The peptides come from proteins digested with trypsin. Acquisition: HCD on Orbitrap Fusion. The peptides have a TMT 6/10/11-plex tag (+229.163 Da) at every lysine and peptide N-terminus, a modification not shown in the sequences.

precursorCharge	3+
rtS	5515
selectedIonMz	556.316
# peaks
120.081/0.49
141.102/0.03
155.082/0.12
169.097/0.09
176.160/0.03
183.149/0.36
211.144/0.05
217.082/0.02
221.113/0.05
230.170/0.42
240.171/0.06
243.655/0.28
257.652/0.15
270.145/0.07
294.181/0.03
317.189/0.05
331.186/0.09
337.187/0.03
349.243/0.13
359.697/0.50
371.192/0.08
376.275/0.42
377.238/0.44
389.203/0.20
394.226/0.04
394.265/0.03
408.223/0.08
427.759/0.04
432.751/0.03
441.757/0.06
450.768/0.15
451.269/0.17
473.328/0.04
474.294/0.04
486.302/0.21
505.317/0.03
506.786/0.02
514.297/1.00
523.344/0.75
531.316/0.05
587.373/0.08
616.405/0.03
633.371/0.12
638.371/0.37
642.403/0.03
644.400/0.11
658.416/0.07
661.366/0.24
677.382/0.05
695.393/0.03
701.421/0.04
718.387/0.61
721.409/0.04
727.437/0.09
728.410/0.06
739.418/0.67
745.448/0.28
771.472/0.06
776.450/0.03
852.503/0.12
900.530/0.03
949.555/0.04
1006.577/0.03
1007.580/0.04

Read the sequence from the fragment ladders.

The precursor sits at m/z 556.316 with charge 3+, so the neutral mass is 1665.926 Da.

y series from the C-terminal end, starting value H2O + H+ (19.018):
y1 376.275: +357.257 = K(+229.16)
y2 523.344: +147.069 = F
y3 638.371: +115.027 = D
y4 739.418: +101.047 = T
y5 852.503: +113.085 = L/I
y6 949.555: +97.052 = P
y7 1006.577: +57.022 = G
Taking the last y ion from MH+ leaves 660.36 = a gap (residues unknown)

Starting from a proton (1.007), the b series reads from the N-terminus:
b1 377.238: +376.231 = F with the terminal +229.16
b2 514.297: +137.059 = H
b3 661.366: +147.069 = F
b4 718.387: +57.021 = G

The match is FHFGPITDFK (calculated mass 1665.928 Da). Caveat: nothing in these steps tells L from I.

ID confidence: 99%
Peak identities: b2 at 514.297; y2 at 523.344; y4 at 739.418; b4 at 718.387; b4(2+) at 359.697; immonium F at 120.081; b1 at 377.238; whole tag at 230.170; y1 at 376.275; y3 at 638.371; int. PI-CO at 183.149; b3 at 661.366; a2 at 486.302; b2(2+) at 257.652; a1 at 349.243; y5 at 852.503; a3 at 633.371; int. GP at 155.082; b3(2+) at 331.186; b5(2+) at 408.223; int. PI at 211.144; y6 at 949.555; y7+i at 1007.580; y4-H2O at 721.409; y7 at 1006.577; int. TD at 217.082